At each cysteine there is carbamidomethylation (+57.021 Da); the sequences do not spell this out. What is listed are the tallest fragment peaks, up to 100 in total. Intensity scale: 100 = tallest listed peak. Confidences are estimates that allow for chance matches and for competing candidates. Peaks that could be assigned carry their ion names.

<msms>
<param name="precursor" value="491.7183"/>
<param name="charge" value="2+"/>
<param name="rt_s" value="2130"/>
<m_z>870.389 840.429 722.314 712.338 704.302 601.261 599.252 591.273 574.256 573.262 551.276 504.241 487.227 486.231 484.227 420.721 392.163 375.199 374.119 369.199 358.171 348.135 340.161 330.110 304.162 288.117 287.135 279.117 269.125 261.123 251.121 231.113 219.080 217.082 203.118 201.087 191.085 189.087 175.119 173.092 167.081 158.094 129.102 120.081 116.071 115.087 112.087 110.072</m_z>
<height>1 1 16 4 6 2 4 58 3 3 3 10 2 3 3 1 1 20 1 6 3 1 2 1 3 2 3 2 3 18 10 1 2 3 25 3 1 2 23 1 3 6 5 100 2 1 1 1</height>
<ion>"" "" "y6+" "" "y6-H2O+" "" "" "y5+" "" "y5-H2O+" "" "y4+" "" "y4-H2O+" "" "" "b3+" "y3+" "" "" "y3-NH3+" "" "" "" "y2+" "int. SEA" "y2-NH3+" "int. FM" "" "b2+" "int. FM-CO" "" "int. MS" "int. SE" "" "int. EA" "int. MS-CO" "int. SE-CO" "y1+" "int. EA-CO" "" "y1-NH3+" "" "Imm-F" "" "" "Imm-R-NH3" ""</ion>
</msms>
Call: [Acetyl]-AFMSEAER
Posterior probability: 0.99
Modifications: acetylation on the N-terminus; Monoisotopic mass: 981.4226 Da; Mass error: -0.5 ppm; Intensity explained: 79%; Protein match: Protein kinase C and casein kinase substrate in neurons protein 2 (PACSIN2, Q9UNF0); Species: Homo sapiens; Precursor neutral mass: 981.422 Da

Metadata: Sample source (organism): Homo sapiens. Fragmented using HCD.